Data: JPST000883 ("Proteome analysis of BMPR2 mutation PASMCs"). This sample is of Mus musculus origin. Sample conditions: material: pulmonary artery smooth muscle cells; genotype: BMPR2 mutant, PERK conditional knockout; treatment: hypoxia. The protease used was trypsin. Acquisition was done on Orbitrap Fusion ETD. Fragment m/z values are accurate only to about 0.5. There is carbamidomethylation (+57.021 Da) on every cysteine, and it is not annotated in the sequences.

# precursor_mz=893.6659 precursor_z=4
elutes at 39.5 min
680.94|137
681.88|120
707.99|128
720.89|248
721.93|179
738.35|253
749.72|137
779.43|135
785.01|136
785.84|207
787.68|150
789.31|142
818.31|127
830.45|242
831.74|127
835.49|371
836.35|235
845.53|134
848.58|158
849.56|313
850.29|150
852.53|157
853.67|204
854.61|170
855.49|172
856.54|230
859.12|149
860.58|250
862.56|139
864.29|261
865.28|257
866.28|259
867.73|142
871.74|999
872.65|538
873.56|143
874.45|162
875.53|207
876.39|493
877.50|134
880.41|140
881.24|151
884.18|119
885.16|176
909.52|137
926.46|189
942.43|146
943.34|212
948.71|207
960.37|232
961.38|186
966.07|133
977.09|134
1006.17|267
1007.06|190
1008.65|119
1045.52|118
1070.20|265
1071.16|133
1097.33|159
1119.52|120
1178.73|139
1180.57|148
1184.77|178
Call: TNSNNNNSNPCSEQDILTQGVTSTAADPGPSKPR
Confidence in the match: 90%
Elemental formula: C142H231N47O59S; Error: +2.9 ppm; Matched intensity: 20%; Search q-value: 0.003; Source protein: Bone morphogenetic protein receptor type-2 (Bmpr2, O35607); Protein positions: 900-933; Protein's organism: Mus musculus; Order not fixed by the main ion series: T1-N9, P10-E13, T18-D27, P28-R34
Fragment ions: y25 3+ = 871.74 | y17 2+ = 835.49 | y20 2+ = 1006.17 | y21 2+ = 1070.20 | y7 = 738.35 | b9 = 960.37 | y19 2+ = 948.71